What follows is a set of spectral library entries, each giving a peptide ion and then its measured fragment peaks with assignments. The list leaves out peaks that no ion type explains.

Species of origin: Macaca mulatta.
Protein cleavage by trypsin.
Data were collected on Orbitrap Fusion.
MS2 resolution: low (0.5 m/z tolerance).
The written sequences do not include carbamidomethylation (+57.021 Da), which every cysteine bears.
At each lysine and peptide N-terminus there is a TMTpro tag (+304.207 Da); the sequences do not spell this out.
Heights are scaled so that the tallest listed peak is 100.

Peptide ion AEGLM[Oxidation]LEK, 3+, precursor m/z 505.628
338.16[14%] b4++;
411.76[9%] b5++ or y4-H2O++;
420.73[18%] y4++;
451.27[54%] y1;
452.26[13%] y1 iso1;
468.26[100%] b6++;
477.20[26%] y5++ or a2;
499.64[92%] precursor-H2O+++;
532.72[47%] b7++;
562.30[86%] b3;
580.29[59%] y2;
581.28[24%] y2 iso1;
675.39[22%] b4;
822.31[19%] b5;
840.39[15%] y4
P(correct): 95%

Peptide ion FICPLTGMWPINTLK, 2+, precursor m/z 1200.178
451.36[12%] y1;
564.42[12%] y2;
565.31[31%] b2;
665.49[14%] y3;
697.49[14%] a3;
725.44[44%] b3;
726.54[11%] b3 iso1;
779.54[27%] y4;
780.50[11%] y4 iso1;
935.56[17%] b5;
936.59[8%] b5 iso1;
989.62[100%] y6;
1036.68[20%] b6;
1093.64[20%] b7;
1157.72[11%] y7-H2O;
1175.72[37%] y7;
1176.76[14%] y7 iso1;
1224.71[32%] b8;
1225.86[10%] b8 iso1;
1363.79[29%] y9;
1382.75[16%] a9;
1410.83[70%] b9;
1411.88[41%] b9 iso1;
1464.83[13%] y10;
1465.80[9%] y10 iso1;
1620.88[26%] b11;
1621.85[14%] b11 iso1;
1674.99[37%] y12;
1675.92[41%] y12 iso1;
1735.06[10%] b12;
1735.88[11%] b12 iso1;
1949.14[21%] b14
P(correct): 99%